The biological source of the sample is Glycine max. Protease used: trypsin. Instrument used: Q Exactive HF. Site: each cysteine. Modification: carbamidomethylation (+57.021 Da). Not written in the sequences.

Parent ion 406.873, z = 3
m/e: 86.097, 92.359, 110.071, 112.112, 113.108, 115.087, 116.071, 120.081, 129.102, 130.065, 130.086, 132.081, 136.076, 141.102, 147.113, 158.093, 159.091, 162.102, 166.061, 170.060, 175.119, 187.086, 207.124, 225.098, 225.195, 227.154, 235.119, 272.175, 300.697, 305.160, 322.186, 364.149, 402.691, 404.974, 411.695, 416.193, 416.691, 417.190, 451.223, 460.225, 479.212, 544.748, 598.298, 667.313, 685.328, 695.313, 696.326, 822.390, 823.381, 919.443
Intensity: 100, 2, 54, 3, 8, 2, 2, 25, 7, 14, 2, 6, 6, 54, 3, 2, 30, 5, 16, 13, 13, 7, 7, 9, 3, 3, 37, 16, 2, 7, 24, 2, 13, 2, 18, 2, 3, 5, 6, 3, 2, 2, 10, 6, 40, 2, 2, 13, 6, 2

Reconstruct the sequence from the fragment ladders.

Since the precursor at m/z 406.873 has charge 3+, its neutral mass is 1217.597 Da.

y series, read from the C-terminus, starting from water plus a proton (19.018):
y1 175.119: +156.101 = R
y2 322.186: +147.067 = F
y3 451.223: +129.037 = E
y4 598.298: +147.075 = F
y5 685.328: +87.030 = S
y6 822.390: +137.062 = H
y7 919.443: +97.053 = P
Gap between the last y ion and the whole peptide (MH+): 299.16 = a gap that fits L/I + W (order open)

The steps fix (299.16 Da)PHSFEFR, where a mass stands for residues that they leave open.

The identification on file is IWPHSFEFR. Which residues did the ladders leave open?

299.16 Da is IW, whose residues add up to 299.163.
Total: 1217.598 Da calculated, 1217.597 Da from the precursor.

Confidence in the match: high
Ion assignments:
| m/z | ion |
|---|---|
| 86.097 | Imm-L/I |
| 110.071 | Imm-H |
| 120.081 | Imm-F |
| 158.093 | y1-17 |
| 159.091 | Imm-W |
| 175.119 | y1 |
| 207.124 | internal PH-28 |
| 225.098 | internal HS |
| 235.119 | internal PH |
| 272.175 | a2 |
| 305.160 | y2-17 |
| 322.186 | y2 |
| 364.149 | internal SFE |
| 402.691 | y6-18^2+ |
| 411.695 | y6^2+ |
| 451.223 | y3 |
| 460.225 | y7^2+ |
| 544.748 | y8-17^2+ |
| 598.298 | y4 |
| 667.313 | y5-18 |
| 685.328 | y5 |
| 822.390 | y6 |
| 919.443 | y7 |